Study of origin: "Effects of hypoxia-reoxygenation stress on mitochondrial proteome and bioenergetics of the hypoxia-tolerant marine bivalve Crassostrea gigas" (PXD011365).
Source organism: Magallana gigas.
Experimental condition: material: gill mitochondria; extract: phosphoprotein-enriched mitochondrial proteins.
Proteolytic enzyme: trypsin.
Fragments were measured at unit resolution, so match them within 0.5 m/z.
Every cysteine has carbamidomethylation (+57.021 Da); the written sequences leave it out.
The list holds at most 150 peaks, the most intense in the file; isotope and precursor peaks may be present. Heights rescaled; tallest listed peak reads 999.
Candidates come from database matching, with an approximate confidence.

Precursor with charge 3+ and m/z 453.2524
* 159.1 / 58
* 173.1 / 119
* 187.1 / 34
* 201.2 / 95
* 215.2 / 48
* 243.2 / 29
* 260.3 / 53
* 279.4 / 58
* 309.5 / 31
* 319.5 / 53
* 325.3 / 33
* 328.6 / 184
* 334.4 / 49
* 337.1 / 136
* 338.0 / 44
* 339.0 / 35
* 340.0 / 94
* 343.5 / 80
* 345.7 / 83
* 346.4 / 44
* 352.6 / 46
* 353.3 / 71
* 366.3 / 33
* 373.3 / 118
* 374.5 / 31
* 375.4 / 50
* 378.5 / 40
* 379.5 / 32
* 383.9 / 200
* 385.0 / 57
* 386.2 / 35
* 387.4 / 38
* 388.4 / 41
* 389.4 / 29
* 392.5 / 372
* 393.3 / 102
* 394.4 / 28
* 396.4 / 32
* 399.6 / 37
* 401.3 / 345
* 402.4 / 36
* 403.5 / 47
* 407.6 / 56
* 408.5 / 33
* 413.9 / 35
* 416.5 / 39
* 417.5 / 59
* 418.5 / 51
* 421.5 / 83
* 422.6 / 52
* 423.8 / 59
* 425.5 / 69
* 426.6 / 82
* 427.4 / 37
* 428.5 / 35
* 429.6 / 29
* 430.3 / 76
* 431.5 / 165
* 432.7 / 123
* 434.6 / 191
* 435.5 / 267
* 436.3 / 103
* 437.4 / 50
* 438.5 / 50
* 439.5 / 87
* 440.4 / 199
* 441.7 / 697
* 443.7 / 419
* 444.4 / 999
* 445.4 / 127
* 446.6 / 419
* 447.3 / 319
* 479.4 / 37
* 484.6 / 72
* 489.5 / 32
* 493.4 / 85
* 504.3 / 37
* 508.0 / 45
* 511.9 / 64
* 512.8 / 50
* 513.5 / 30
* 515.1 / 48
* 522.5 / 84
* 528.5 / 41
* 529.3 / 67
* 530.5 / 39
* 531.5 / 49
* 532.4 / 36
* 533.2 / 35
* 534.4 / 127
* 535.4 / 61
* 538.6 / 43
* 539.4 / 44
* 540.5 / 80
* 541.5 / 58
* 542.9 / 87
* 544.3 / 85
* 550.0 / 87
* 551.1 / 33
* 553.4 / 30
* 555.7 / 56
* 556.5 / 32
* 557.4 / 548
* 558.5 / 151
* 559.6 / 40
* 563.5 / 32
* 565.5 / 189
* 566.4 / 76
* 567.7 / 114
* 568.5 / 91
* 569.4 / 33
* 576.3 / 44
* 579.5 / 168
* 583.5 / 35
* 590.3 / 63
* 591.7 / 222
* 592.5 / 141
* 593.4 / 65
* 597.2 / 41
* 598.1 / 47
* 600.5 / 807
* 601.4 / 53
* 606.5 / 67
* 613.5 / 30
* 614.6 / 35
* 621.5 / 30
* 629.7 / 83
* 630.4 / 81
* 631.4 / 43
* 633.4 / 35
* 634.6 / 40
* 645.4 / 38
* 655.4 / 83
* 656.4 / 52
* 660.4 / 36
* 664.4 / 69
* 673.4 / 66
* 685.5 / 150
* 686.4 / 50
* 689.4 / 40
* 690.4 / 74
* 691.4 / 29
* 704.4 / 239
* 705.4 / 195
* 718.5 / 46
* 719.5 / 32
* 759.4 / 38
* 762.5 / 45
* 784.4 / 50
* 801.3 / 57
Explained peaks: 260.3 y2 +LK, 373.3 y3 +L, 444.4 y4 +A, 557.4 y5 +I, 685.5 y6 +Q, 542.9 y9^2 +RNE, 600.5 y10^2 +D, 159.1 b2 +GT, 430.3 b4 +DR, 544.3 b5 +N, 673.4 b6 +E, 337.1 b6^2, 801.3 b7 +Q, 401.3 b7^2, 493.4 b9^2 +IA, 550.0 b10^2 +L, 374.5 y3 13C, 445.4 y4 13C, 558.5 y5 13C, 686.4 y6 13C
Candidate: GTDRNEQIALLK
Confidence: 99%
Chemical formula: C57H100N18O20 | Cleavages seen: 9 of 11 | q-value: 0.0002